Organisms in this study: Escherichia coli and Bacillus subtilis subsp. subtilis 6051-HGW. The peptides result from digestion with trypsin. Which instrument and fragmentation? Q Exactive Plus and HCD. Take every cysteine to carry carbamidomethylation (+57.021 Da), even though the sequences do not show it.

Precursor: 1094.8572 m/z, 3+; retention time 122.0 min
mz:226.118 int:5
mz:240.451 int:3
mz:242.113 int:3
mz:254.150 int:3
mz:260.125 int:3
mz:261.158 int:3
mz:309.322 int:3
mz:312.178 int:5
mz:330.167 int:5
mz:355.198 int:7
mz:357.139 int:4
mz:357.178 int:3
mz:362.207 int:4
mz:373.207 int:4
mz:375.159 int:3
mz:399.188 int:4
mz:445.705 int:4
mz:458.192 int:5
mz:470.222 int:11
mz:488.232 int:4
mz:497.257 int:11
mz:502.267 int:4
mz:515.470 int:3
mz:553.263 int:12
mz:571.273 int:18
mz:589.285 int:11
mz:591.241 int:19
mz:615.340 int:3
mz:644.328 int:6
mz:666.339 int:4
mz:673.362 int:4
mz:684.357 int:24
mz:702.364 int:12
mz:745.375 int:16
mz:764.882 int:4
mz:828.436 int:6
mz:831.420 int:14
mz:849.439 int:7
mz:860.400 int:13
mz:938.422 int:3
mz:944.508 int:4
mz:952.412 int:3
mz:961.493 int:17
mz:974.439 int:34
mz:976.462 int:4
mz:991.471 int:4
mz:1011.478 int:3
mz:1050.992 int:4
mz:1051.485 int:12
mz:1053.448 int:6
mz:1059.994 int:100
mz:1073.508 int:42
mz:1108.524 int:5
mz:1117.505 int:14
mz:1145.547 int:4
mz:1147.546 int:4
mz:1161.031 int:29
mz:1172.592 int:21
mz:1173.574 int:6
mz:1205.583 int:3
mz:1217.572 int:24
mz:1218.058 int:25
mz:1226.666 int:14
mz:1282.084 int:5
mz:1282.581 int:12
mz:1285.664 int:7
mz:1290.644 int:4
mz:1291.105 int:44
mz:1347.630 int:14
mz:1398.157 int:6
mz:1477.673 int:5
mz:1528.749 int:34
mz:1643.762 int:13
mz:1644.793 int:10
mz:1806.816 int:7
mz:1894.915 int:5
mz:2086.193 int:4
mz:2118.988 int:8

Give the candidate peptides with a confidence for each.
TDLSATLFLSDPQSYDGGELVVNDTFGQHR
Probability correct: 0.99

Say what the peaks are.
- 1059.99: y19++
- 1291.11: y23++
- 1073.51: y9
- 974.44: y8
- 1528.75: y14
- 1161.03: y21++
- 1217.57: y22++
- 684.36: b7-H2O
- 1172.59: y10
- 591.24: int. PQSYD
- 571.27: b6-H2O
- 745.38: y6
- 1347.63: y24++
- 1117.51: y20++
- 831.42: b8-H2O
- 860.40: y7
- 1643.76: y15
- 702.36: b7
- 1051.49: y19-NH3++
- 1282.58: y23-NH3++
- 497.26: y4
- 589.29: b6
- 470.22: b5-H2O
- 2118.99: y19
- 849.44: b8
- 1806.82: y16
- 1285.66: y11
- 644.33: y5
- 1398.16: y25++
- 1108.52: y20-H2O++
- 312.18: y2
- 1282.08: y23-H2O++
- 330.17: b3
- 226.12: int. PQ
- 399.19: b4-H2O
- 1050.99: y19-H2O++
- 488.23: b5
- 362.21: int. TLF
- 373.21: int. LSAT
- 764.88: y14++
- 944.51: b9-H2O
- 938.42: y17-H2O++
- 1011.48: y18++
- 261.16: int. LF
- 242.11: int. SAT-H2O
- 260.13: int. SAT
- 357.18: int. GGEL

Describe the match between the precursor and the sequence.
Calculation gives m/z 1094.8565, hence an error of +0.6 ppm.